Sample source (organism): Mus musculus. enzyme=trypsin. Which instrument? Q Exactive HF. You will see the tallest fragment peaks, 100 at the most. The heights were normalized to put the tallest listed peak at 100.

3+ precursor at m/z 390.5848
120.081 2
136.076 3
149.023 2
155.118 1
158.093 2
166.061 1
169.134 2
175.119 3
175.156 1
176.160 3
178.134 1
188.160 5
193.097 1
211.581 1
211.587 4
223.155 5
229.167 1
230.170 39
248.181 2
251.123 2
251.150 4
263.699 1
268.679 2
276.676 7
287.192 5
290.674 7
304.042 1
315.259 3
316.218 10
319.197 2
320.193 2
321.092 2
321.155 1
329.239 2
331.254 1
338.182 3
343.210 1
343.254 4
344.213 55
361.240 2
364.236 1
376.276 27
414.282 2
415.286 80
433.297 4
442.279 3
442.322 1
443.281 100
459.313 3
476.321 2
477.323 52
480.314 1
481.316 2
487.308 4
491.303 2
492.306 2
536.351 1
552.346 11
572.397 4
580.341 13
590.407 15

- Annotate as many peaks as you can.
  376.276  y1 +K(+229.16)
477.323  y2 +T
590.407  y3 +L
364.236  y4++ +H
442.279  y6++ +GV
287.192  b1 +(+229.16)-G
344.213  b2 +G
443.281  b3 +V
580.341  b4 +H
290.674  b4++
459.313  y2-H2O
572.397  y3-H2O
316.218  a2
415.286  a3
552.346  a4
223.155  int. HL-CO
251.150  int. HL
230.170  whole tag

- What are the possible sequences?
  (+229.16)-GGVHLTK(+229.16) - 0.99

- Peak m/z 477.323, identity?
  The ion observed at m/z 477.323 is y2. It represents the last 2 residues (TK), charge 1+.

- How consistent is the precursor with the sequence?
  Calc. m/z 390.5851, error -0.7 ppm.